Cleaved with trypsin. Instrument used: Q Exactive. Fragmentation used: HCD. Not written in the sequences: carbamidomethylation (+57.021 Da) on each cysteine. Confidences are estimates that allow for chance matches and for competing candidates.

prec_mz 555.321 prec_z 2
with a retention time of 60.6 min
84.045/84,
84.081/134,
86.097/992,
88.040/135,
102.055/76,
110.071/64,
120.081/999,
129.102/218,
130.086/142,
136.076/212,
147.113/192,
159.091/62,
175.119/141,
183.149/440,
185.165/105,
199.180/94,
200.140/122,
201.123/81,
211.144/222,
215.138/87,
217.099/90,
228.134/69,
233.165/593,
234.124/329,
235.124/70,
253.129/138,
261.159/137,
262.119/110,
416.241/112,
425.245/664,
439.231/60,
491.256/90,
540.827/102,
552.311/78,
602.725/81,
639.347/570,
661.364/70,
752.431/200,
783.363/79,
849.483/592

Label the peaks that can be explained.
* 175.119 = y1 +R
* 439.231 = y3 +YT
* 552.311 = y4 +L
* 639.347 = y5 +S
* 752.431 = y6 +L
* 849.483 = y7 +P
* 425.245 = y7²⁺
* 261.159 = b2 +LF
* 416.241 = y7-H2O²⁺
* 233.165 = a2
* 183.149 = internal PL-CO
* 201.123 = internal LS
* 211.144 = internal PL
* 86.097 = imm. L/I
* 120.081 = imm. F
* 136.076 = imm. Y

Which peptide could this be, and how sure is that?
LFPLSLYTR (prob. 0.99)